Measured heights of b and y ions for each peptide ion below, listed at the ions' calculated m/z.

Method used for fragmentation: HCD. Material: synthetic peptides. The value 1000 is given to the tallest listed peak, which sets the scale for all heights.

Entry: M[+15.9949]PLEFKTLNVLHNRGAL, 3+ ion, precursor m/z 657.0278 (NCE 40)
132.102=70 y1
203.139=20 y2
245.095=160 b2
334.185=230 y6^2
358.180=120 b3
390.727=70 y7^2
416.262=100 y4
440.262=40 y8^2
488.762=10 b8^2
497.283=40 y9^2
530.305=440 y5
553.825=20 y10^2
604.349=70 y11^2
634.291=30 b5
667.363=1000 y6
741.931=30 y13^2
780.448=590 y7
806.452=20 y14^2
879.516=180 y8
976.517=50 b8
993.559=260 y9
1106.643=130 y10
1207.691=170 y11
1335.786=30 y12
1482.854=20 y13

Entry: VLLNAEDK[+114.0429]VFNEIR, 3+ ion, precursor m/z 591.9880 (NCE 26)
175.119=50 y1
213.160=370 b2
288.203=50 y2
326.244=50 b3
339.682=40 y5^2
417.246=50 y3
440.287=20 b4
510.285=30 y7^2
511.324=20 b5
531.289=200 y4
548.803=10 b9^2
567.799=30 y8^2
632.320=40 y9^2
667.839=160 y10^2
678.357=410 y5
679.359=110 b11^2
724.860=440 y11^2
755.393=20 b7
777.425=130 y6
781.402=1000 y12^2
837.944=210 y13^2
997.531=30 b8
1019.563=30 y7
1096.600=20 b9
1134.590=50 y8
1263.633=20 y9
1334.670=10 y10

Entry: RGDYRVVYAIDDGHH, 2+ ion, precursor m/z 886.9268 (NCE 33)
156.077=650 y1
214.130=20 b2
293.136=50 y2
329.157=780 b3
350.157=250 y3
465.184=260 y4
540.783=40 b9^2
580.211=60 y5
597.325=40 b10^2
654.838=370 b11^2
693.295=30 y6
712.352=1000 b12^2
722.852=50 y12^2
740.863=130 b13^2
764.332=30 y7
808.876=20 y14^2
809.392=460 b14^2
1193.643=50 b10
1308.670=190 b11
1423.696=110 b12
1444.697=260 y12
1617.777=40 b14

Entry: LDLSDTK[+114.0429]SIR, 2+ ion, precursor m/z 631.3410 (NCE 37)
175.119=160 y1
229.118=380 b2
288.203=50 y2
342.202=30 b3
359.714=20 y5^2
375.235=160 y3
460.743=40 y7^2
517.285=20 y8^2
617.373=140 y4
718.421=500 y5
833.448=430 y6
920.480=1000 y7
1033.564=350 y8
1148.591=270 y9

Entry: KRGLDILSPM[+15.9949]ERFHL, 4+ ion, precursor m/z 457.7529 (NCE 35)
132.102=190 y1
228.158=30 b4^2
269.161=150 y2
285.203=20 b2
285.672=570 b5^2
286.669=20 y4^2
315.825=20 y7^3
342.214=190 b6^2
398.756=70 b7^2
416.229=30 y3
424.708=60 y6^2
455.309=120 b4
473.234=1000 y7^2
516.750=700 y8^2
566.303=10 b14^3
570.336=790 b5
572.330=90 y4
573.292=150 y9^2
629.834=20 y10^2
683.420=320 b6
701.373=100 y5
706.888=30 b12^2
796.504=30 b7
848.408=70 y6
883.536=20 b8
945.461=90 y7
1032.493=40 y8

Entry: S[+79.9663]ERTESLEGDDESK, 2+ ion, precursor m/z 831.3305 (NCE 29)
147.113=170 y1
234.145=450 y2
363.187=240 y3
478.214=350 y4
650.263=330 y6
683.310=300 y12^2
747.831=1000 y13^2
779.305=90 y7
979.421=150 y9
1012.398=130 b8
1184.447=160 b10
1209.512=140 y11
1299.474=80 b11

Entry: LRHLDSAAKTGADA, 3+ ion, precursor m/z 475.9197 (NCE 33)
204.129=80 b3^2
205.082=320 y2
260.671=30 b4^2
270.192=150 b2
318.185=1000 b5^2
361.701=470 b6^2
397.219=340 b7^2
407.251=640 b3
432.738=150 b8^2
434.188=60 y5
496.785=40 b9^2
520.335=110 b4
547.309=70 b10^2
562.283=490 y6
575.820=70 b11^2
611.339=140 b12^2
633.320=550 y7
635.362=230 b5
668.852=250 b13^2
704.357=200 y8
722.394=50 b6
791.389=260 y9
793.432=80 b7
864.469=170 b8
906.416=100 y10
992.564=50 b9

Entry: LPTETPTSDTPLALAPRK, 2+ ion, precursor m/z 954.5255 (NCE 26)
211.144=70 b2
312.192=70 b3
400.267=300 y3
441.234=210 b4
471.304=320 y4
542.282=750 b5
584.388=100 y5
655.425=90 y6
683.888=270 y13^2
734.412=230 y14^2
740.383=60 b7
798.933=100 y15^2
827.415=20 b8
849.457=210 y16^2
865.562=240 y8
881.473=110 b17^2
897.983=580 y17^2
942.441=310 b9
966.609=400 y9
1043.489=110 b10
1081.636=100 y10
1168.668=80 y11
1253.626=50 b12
1269.716=70 y12
1324.663=60 b13
1366.769=1000 y13
1437.747=90 b14
1467.817=190 y14
1508.784=70 b15
1596.859=20 y15

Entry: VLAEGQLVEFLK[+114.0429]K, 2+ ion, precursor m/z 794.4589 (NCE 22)
147.113=200 y1
213.160=290 b2
284.197=190 b3
389.251=190 y2
413.239=160 b4
470.261=40 b5
502.335=110 y3
588.343=60 y9^2
598.320=190 b6
649.403=230 y4
652.864=180 y10^2
688.383=1000 y11^2
711.404=250 b7
721.406=40 b12^2
744.925=190 y12^2
778.446=460 y5
810.472=220 b8
877.514=480 y6
939.515=120 b9
990.598=330 y7
1086.583=70 b10
1118.657=140 y8
1175.678=450 y9
1199.667=110 b11
1304.721=190 y10
1375.758=280 y11
1441.805=120 b12

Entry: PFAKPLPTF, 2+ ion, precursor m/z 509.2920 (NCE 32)
166.086=410 y1
245.128=480 b2
267.134=230 y2
271.160=80 b5^2
316.166=340 b3
327.702=60 b6^2
364.187=1000 y3
376.229=200 b7^2
426.753=200 b8^2
444.261=300 b4
477.271=40 y4
541.313=120 b5
574.324=500 y5
654.397=570 b6
702.419=180 y6
751.450=10 b7
773.456=680 y7
852.498=120 b8
920.524=630 y8

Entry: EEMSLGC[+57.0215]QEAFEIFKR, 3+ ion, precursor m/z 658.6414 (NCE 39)
175.119=1000 y1
259.092=500 b2
282.187=50 y4^2
303.214=200 y2
390.133=40 b3
420.242=50 y6^2
450.282=430 y3
455.761=40 y7^2
563.366=620 y4
664.327=70 y10^2
692.409=520 y5
692.838=100 y11^2
839.477=770 y6
910.515=880 y7
1039.557=600 y8
1167.616=370 y9
1327.646=90 y10
1384.668=190 y11

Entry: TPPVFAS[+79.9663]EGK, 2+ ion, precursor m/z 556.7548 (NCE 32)
147.113=640 y1
199.108=1000 b2
204.134=340 y2
296.160=120 b3
333.177=120 y3
506.231=270 y9^2
718.281=140 y6
914.402=800 y8